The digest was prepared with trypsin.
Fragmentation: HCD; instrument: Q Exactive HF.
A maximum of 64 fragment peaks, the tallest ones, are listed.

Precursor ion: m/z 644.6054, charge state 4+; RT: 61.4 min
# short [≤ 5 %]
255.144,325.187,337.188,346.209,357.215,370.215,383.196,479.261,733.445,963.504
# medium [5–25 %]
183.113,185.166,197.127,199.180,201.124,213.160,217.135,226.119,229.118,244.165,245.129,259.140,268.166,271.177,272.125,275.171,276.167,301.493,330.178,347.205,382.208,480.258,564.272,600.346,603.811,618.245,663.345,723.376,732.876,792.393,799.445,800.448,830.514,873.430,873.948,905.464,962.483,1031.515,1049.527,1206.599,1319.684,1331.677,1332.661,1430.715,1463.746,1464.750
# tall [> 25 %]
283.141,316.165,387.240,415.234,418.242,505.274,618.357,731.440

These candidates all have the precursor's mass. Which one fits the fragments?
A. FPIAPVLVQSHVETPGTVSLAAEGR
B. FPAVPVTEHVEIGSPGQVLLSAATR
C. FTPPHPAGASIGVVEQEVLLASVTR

Choice B (FPAVPVTEHVEIGSPGQVLLSAATR).

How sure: 99%
Explained peaks:
m/z 505.27: y5
m/z 618.36: y6
m/z 731.44: y7
m/z 316.17: b3
m/z 283.14: internal PGQ
m/z 415.23: b4
m/z 387.24: a4
m/z 418.24: y4
m/z 268.17: internal PAV
m/z 245.13: b2
m/z 830.51: y8
m/z 217.14: a2
m/z 185.17: internal VL-CO
m/z 347.21: y3
m/z 723.38: b14-H2O(2+)
m/z 603.81: b11(2+)
m/z 213.16: internal VL
m/z 201.12: internal VT
m/z 259.14: y2-NH3
m/z 382.21: internal PGQV
m/z 663.35: internal PVTEHV
m/z 1464.75: b14 M+1
m/z 1463.75: b14
m/z 330.18: y3-NH3
m/z 197.13: internal VP
m/z 183.11: internal VT-H2O
m/z 229.12: internal VE
m/z 600.35: y12(2+)
m/z 276.17: y2
m/z 799.45: y16(2+)
m/z 357.22: y7-H2O(2+)
m/z 479.26: internal HVEI